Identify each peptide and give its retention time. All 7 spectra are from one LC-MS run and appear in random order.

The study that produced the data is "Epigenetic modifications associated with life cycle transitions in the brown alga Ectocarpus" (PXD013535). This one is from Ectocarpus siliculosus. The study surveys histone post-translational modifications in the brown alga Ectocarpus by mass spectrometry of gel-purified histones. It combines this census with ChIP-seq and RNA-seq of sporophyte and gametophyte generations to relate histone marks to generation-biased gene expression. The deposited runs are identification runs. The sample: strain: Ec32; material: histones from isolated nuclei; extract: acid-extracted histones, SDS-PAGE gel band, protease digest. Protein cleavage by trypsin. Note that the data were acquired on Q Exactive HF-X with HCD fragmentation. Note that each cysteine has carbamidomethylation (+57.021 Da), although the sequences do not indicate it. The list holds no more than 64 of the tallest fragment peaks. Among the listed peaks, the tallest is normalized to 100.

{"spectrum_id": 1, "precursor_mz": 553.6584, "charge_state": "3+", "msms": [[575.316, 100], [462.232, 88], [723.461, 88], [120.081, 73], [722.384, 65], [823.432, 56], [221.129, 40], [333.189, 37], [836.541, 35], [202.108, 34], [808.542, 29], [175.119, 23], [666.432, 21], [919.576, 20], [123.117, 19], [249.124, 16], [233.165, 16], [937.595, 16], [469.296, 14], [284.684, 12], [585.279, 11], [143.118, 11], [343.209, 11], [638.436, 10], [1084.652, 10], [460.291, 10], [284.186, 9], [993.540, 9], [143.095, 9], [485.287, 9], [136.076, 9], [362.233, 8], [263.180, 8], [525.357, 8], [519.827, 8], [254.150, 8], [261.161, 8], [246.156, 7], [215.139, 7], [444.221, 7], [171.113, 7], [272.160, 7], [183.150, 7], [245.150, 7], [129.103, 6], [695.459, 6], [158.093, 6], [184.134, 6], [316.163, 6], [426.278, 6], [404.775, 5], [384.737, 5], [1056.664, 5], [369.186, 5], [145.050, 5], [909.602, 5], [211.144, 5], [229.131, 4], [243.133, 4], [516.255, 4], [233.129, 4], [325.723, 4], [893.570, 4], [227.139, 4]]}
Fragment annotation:
120.08	F immonium
143.12	int(IG-CO)
158.09	y1-NH3
171.11	int(IG)
175.12	y1
183.15	int(PI-CO)
211.14	int(PI)
215.14	int(IT)
221.13	int(TF-CO)
229.13	y2-NH3
233.17	int(FL-CO)
243.13	int(LE)
246.16	y2
249.12	int(TF)
254.15	int(GIT-H2O)
261.16	int(FL)
272.16	int(GIT)
316.16	y3-NH3
333.19	y3
343.21	b3
362.23	b7++
444.22	y4-H2O
460.29	b9-H2O++
462.23	y4
469.30	b9++
575.32	y5
638.44	a6
666.43	b6
722.38	y6
808.54	a8
823.43	y7
836.54	b8
919.58	b9-H2O
993.54	y9
1056.66	a10
1084.65	b10
Suggested sequence: VSRPIIGITFLESAR (99%)
Retention time: 69.1 min

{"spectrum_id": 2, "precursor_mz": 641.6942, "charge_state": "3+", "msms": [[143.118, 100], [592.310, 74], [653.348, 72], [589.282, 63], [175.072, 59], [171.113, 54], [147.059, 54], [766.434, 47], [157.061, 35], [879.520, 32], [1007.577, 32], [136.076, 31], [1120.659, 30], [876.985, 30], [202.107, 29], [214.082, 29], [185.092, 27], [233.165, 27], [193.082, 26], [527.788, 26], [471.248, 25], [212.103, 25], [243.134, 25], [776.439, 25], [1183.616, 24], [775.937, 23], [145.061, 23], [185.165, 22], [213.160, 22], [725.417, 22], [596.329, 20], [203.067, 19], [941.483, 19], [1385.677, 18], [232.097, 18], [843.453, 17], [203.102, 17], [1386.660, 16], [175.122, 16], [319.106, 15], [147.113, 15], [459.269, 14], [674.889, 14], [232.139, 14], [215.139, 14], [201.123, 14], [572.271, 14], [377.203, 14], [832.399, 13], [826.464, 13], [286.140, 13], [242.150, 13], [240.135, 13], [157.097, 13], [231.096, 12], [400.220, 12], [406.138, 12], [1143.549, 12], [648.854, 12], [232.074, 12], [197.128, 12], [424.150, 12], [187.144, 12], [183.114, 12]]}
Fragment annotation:
143.12	a2
171.11	b2
175.12	y1
232.14	y2
459.27	y4
596.33	y5
653.35	y6
674.89	y12++
725.42	y13++
766.43	y7
775.94	y14++
776.44	y14++ isotope
826.46	y15++
876.99	y16++
879.52	y8
1007.58	y9
1120.66	y10
Suggested sequence: AVTTTTEVLQLIGHQVGR (99%)
Retention time: 74.0 min

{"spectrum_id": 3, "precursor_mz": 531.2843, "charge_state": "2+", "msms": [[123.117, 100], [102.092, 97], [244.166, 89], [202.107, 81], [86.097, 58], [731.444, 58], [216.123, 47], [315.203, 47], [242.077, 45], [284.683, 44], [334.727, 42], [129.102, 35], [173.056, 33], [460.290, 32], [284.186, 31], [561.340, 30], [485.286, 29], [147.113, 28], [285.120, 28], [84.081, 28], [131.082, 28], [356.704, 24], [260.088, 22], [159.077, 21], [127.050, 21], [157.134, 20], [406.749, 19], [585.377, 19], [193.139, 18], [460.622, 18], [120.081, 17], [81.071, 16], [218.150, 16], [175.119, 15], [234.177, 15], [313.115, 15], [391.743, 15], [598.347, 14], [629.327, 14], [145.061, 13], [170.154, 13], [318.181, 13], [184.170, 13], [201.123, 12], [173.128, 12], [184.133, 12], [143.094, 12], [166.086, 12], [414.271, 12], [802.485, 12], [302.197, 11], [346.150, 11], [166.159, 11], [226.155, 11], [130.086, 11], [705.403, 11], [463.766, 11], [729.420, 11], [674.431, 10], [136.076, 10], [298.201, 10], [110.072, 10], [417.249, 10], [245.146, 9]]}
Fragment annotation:
84.08	K-NH3 immonium
86.10	L/I immonium
120.08	F immonium
129.10	y1-H2O
130.09	y1-NH3
145.06	a2
147.11	y1
173.06	b2
226.16	y2-H2O
242.08	b3-H2O
244.17	y2
260.09	b3
313.12	b4-H2O
315.20	y3
318.18	int(GLF)
414.27	y4
417.25	int(GLFV)
561.34	y5
731.44	y7
802.49	y8
Suggested sequence: GDSAGLFVAPK (99%)
Retention time: 50.3 min

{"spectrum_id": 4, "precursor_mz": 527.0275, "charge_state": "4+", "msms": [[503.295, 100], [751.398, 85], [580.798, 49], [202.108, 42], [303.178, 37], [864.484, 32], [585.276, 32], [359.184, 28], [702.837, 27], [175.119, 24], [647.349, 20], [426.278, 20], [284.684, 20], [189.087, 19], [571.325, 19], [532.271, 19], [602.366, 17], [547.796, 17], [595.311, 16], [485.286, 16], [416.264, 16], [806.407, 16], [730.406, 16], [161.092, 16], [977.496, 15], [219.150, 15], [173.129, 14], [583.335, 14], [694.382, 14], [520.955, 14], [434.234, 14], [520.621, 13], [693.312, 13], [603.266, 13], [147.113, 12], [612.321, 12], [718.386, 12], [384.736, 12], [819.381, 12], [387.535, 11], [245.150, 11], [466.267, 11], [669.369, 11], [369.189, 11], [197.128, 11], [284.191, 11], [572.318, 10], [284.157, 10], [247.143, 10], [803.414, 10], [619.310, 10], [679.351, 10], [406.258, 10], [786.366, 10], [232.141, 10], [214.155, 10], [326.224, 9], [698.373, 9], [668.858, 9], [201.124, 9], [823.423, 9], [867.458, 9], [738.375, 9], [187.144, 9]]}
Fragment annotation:
175.12	y1
232.14	y2
303.18	y3
387.54	b10+++
416.26	y4
485.29	y5-H2O
503.30	y5
580.80	b10++
602.37	y6
619.31	b5
702.84	b12++
718.39	b6
Suggested sequence: FKDVEVGEKQEDVVSLAGR (99%)
Retention time: 48.2 min

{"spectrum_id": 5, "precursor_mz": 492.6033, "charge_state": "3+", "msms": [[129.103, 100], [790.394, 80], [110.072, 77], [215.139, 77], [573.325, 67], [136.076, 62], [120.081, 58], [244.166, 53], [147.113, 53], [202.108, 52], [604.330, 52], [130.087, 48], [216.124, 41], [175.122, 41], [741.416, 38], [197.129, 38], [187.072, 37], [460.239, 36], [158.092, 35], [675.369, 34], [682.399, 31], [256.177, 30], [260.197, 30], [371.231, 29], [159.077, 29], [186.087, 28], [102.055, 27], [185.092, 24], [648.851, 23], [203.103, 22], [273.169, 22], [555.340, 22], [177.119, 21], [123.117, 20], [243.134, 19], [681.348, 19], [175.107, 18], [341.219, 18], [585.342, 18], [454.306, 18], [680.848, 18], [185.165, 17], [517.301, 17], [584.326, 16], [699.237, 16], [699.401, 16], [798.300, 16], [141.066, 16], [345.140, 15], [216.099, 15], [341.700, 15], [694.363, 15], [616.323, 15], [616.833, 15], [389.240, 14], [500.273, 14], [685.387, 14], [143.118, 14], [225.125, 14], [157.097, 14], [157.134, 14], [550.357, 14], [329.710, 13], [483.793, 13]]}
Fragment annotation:
102.06	E immonium
129.10	y1-H2O
130.09	y1-NH3
147.11	y1
157.10	b3-H2O++
175.11	a2
185.09	b2-H2O
203.10	b2
260.20	y2
345.14	int(SQE)
371.23	y3-H2O
389.24	y3
460.24	b4
500.27	y4-NH3
517.30	y4
573.33	b5
604.33	y5
675.37	y6
790.39	y7
Suggested sequence: TTKEIIDASQELK (99%)
Retention time: 41.7 min

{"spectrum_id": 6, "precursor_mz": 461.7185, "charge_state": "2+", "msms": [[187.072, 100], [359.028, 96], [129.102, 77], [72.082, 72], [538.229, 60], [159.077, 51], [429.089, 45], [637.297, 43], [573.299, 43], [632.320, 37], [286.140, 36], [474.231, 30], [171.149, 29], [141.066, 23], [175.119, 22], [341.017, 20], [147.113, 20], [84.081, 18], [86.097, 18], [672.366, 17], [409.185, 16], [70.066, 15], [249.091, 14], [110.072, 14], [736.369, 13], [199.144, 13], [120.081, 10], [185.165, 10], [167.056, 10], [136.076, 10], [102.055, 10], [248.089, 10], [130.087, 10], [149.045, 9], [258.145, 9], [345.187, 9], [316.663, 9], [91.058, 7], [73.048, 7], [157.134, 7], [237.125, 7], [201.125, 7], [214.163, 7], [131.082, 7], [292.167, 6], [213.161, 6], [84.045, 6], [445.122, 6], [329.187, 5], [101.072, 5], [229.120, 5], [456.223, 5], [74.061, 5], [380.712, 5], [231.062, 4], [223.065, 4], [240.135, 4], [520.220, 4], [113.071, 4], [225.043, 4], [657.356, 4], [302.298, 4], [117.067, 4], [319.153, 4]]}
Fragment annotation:
72.08	V immonium
84.05	E-H2O immonium
102.06	E immonium
159.08	a2
175.12	y1
187.07	b2
258.15	a3
286.14	b3
319.15	y5++
345.19	y3-CH4SO
409.19	y3
474.23	y4-CH4SO
520.22	y4-H2O
538.23	y4
573.30	y5-CH4SO
637.30	y5
672.37	y6-CH4SO
736.37	y6
Suggested sequence: GEVVESM(+15.99)R (99%)
Retention time: 20.6 min

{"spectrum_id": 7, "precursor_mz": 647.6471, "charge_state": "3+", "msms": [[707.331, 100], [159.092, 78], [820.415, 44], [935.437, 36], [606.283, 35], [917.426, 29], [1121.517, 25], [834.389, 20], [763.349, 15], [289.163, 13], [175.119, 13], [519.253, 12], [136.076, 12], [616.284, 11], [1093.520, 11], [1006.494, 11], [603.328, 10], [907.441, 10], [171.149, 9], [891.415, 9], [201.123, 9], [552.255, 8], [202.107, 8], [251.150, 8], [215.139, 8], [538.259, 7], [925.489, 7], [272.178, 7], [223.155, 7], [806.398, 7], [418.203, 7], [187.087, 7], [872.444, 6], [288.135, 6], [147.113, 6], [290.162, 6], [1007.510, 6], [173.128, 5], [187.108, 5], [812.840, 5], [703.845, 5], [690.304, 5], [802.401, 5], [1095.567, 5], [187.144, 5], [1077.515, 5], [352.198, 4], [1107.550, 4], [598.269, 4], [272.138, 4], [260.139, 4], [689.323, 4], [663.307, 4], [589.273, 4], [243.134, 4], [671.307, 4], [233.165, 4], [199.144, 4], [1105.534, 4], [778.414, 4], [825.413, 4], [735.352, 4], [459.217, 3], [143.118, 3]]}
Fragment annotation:
159.09	W immonium
175.12	y1
187.14	int(IT-CO)
215.14	int(IT)
260.14	int(TW-CO)
272.14	b2
288.14	int(TW)
289.16	y2
418.20	y3
459.22	b8-H2O++
519.25	y4
552.26	b9-H2O++
598.27	b5-H2O
606.28	y5
616.28	b5
689.32	y6-H2O
690.30	y6-NH3
707.33	y6
763.35	b6
802.40	y7-H2O
806.40	a7
820.42	y7
834.39	b7
907.44	a8
917.43	b8-H2O
935.44	b8
1006.49	y8
1093.52	a9
1107.55	y9
1121.52	b9
Suggested sequence: RDWGTFATWITSTENR (99%)
Retention time: 75.0 min